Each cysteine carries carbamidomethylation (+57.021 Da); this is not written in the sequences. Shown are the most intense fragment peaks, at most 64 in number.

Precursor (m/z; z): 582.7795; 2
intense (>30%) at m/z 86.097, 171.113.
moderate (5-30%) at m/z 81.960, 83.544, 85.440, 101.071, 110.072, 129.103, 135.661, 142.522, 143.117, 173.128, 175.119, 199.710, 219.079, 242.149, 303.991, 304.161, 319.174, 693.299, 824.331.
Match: VAAVMCVDSGR
Match confidence: almost certain
Modified residues: only the fixed ones
Precursor error: +1.5 ppm
Intensity explained: 38%
Cleavages seen: 6 of 10
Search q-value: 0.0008
Protein's organism: Felis catus
Residues whose order the peaks leave open: V1-A2, C6-D8, S9-G10
Identified fragments: 175.119 (y1), 319.174 (y3), 693.299 (y6), 824.331 (y7), 171.113 (b2), 242.149 (b3), 143.117 (a2)

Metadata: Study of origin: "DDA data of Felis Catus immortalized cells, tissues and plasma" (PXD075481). Species: Felis catus. Sample details: material: brain tissue; health: healthy. The digesting enzyme was trypsin. For these measurements the instrument was Q Exactive HF and fragmentation was done by HCD.